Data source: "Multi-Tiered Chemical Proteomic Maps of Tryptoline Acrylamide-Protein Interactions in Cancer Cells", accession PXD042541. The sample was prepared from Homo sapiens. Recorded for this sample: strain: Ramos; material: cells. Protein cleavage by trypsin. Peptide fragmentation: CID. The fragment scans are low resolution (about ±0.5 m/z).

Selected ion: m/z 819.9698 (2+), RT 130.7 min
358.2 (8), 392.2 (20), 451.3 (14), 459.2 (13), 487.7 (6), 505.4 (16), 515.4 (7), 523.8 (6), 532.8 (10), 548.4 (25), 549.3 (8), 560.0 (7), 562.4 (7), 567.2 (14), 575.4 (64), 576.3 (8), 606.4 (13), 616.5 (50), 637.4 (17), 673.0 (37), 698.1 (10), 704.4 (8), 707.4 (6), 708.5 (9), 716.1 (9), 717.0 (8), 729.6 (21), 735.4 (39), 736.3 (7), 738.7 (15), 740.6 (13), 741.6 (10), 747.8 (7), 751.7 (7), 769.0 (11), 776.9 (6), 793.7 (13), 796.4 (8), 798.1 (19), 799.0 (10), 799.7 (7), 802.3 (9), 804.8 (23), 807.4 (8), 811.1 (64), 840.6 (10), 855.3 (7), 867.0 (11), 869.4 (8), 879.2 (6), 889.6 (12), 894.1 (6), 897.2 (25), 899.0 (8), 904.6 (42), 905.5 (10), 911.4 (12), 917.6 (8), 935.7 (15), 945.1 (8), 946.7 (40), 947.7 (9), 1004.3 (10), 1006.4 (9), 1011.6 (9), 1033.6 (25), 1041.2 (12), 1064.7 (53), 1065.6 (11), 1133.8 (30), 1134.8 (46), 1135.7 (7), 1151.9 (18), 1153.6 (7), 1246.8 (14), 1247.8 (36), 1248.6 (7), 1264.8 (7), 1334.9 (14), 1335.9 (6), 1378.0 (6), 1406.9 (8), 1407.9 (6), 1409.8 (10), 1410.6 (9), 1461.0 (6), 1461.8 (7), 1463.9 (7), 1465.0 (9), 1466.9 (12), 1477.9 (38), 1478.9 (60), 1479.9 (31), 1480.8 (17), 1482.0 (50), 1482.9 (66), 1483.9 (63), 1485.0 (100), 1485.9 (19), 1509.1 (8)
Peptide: (tmtpro)-SLTESLESILSR
Est. probability: 99%
Mods: a TMTpro tag on the N-terminus
Molecular formula: C64[13C]7H124N16[15N]2O25
Share of listed intensity explained: 30%
Cleavages seen: 9 of 11
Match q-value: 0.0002
Stretches of unproven order: S5-L6, S8-I9
Annotation: 358.2 y3-17, 392.2 b1, 505.4 b2, 575.4 y5, 576.3 y5 isotope, 606.4 b3, 704.4 y6, 735.4 b4, 736.3 b4 isotope, 811.1 parent-18^2+, 904.6 y8, 905.5 y8 isotope, 917.6 b6-18, 935.7 b6, 1033.6 y9, 1064.7 b7, 1065.6 b7 isotope, 1134.8 y10, 1135.7 y10 isotope, 1246.8 b9-18, 1247.8 y11, 1248.6 y11 isotope, 1264.8 b9, 1378.0 b10, 1465.0 b11